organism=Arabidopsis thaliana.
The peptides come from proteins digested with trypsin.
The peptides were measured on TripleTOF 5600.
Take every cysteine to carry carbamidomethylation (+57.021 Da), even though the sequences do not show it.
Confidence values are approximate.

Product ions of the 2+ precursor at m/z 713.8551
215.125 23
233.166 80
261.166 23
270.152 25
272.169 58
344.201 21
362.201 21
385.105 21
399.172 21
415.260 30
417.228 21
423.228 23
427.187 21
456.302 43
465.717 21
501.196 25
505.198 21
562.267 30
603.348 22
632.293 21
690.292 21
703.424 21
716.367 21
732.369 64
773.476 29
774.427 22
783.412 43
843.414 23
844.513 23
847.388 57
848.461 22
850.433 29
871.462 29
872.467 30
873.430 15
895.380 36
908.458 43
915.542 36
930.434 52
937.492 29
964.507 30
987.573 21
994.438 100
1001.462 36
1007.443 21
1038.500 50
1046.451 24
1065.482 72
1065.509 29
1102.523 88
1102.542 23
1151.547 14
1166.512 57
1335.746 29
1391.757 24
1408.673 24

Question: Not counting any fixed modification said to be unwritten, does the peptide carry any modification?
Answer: Yep: oxidation on M5 and oxidation on M8.

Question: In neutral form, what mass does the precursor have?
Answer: 1425.696 Da, found by subtracting 1.00728 from the m/z and multiplying the difference by 2.

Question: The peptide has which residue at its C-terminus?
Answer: The residue is arginine (R).

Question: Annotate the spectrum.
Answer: y2+ +PR (272.169); y4+ +AL (456.302); y6+ +EM[+15.9949] (732.369); y7+ +D (847.388); y8+ +M[+15.9949] (994.438); y9+ +A (1065.482); y10+ +T (1166.512); b3+ +FLT (362.201); y8-CH4SO+ (930.434); y9-CH4SO+ (1001.462); y10-CH4SO+ (1102.523); b3-H2O+ (344.201); b5-H2O+ (562.267); a2+ (233.166)

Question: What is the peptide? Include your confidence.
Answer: FLTAM[+15.9949]DEM[+15.9949]ALPR (99%)

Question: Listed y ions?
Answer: y2, y4, y6, y7, y8, y9 and y10.

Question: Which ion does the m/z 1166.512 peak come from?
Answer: m/z 1166.512 = y10+; the last 10 residues (TAMDEMALPR), charge 1+.

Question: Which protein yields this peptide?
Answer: Kinesin-like protein KIN-14J (KIN14J, B3H6Z8), residues 105 to 116; number of other genes with the same peptide: 5.